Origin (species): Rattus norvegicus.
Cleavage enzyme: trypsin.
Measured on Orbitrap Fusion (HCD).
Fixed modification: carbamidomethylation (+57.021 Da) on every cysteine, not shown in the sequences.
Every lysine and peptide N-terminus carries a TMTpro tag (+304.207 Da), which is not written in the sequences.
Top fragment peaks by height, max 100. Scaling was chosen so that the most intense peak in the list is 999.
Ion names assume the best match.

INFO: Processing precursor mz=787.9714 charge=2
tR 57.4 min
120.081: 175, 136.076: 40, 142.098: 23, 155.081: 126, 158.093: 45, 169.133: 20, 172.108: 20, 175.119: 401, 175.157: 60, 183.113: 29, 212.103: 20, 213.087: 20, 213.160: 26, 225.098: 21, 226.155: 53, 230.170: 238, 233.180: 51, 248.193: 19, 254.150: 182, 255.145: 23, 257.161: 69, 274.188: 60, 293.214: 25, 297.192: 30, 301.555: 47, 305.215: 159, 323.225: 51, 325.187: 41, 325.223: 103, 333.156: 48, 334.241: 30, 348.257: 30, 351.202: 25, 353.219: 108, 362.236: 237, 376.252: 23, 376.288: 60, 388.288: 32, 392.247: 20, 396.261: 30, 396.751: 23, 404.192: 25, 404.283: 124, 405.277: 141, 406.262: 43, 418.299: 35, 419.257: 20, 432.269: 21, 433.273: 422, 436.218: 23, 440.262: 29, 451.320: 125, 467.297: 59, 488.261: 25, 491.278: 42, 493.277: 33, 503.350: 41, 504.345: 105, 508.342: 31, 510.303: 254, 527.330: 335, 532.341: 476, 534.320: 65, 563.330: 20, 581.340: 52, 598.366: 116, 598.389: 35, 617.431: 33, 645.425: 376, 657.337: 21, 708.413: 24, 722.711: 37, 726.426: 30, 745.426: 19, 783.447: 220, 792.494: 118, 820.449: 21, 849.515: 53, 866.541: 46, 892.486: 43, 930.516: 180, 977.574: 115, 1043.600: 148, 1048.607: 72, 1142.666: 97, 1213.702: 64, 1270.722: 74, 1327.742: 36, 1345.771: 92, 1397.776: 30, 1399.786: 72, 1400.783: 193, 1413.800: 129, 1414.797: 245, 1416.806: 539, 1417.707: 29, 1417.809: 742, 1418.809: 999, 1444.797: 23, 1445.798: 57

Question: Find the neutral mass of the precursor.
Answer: 1573.928 Da [(m/z − 1.00728) × 2].

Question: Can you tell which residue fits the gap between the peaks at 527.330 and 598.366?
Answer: Observed 71.036, residue mass 71.037, matched to alanine (A).

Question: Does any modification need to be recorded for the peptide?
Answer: No, nothing to report.

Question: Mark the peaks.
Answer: y1+ +R at 175.119, y2+ +V at 274.188, y5+ +PGV at 527.330, y6+ +A at 598.366, y7+ +Q at 726.426, y8+ +G at 783.447, y9+ +F at 930.516, y10+ +L at 1043.600, y11+ +V at 1142.666, y12+ +A at 1213.702, b1+ +G at 362.236, b2+ +A at 433.273, b3+ +V at 532.341, b4+ +L at 645.425, b5+ +F at 792.494, b6+ +G at 849.515, b7+ +Q at 977.574, b8+ +A at 1048.607, y1-NH3+ at 158.093, y2-NH3+ at 257.161, y5-NH3+ at 510.303, y6-NH3+ at 581.340, y11-NH3++ at 563.330, a1+ at 334.241, a2+ at 405.277, a3+ at 504.345, a4+ at 617.431, internal-PG at 155.081, internal-VL at 213.160, internal-PGV at 254.150, internal-APGV at 325.187, internal-FGQ at 333.156, internal-PGVV at 353.219, internal-FGQA at 404.192, Imm-F at 120.081, whole tag at 305.215

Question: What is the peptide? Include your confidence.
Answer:
1. GAVLFGQAPGVVR (confidence 99%)

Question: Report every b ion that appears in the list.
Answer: b1, b2, b3, b4, b5, b6, b7 and b8.